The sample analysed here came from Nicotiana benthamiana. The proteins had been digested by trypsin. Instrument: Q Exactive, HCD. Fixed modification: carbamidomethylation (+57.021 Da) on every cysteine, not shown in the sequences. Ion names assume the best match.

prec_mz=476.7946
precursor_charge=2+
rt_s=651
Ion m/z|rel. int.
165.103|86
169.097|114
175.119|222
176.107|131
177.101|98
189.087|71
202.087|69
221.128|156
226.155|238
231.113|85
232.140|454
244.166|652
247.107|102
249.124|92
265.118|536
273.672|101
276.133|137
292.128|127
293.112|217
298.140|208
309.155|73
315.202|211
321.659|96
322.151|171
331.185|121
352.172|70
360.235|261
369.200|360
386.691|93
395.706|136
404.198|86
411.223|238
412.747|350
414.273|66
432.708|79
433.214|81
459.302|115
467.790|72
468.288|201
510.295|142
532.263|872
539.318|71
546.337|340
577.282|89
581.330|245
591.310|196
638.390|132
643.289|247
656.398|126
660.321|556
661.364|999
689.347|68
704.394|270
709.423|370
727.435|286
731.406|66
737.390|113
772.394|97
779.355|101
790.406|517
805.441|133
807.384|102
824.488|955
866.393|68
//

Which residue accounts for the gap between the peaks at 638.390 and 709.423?
The difference is 71.033, which corresponds to alanine (A), residue mass 71.037.

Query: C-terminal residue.
Lysine (K).

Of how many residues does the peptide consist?
A total of 9 residues.

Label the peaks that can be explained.
226.155  b2
244.166  y2
298.140  internal-PAE
315.202  y3
411.223  internal-PAEI
412.747  y8^2
414.273  y4
467.790  precursor-H2O^2
510.295  internal-PAEIV
539.318  b5
581.330  internal-PAEIVA
638.390  b6
656.398  y6
709.423  b7
727.435  y7
824.488  y8

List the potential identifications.
1. KPAEIVAPK 0.99

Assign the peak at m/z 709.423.
The peak at m/z 709.423 belongs to b7, i.e. the first 7 residues (KPAEIVA), charge 1+.

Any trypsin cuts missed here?
No.

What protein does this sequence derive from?
Eukaryotic translation initiation factor 3 subunit J-A-like (LOC104231997, A0A1U7X149, Nicotiana sylvestris), residues 149 to 157 (other genes whose proteins hold it: 1).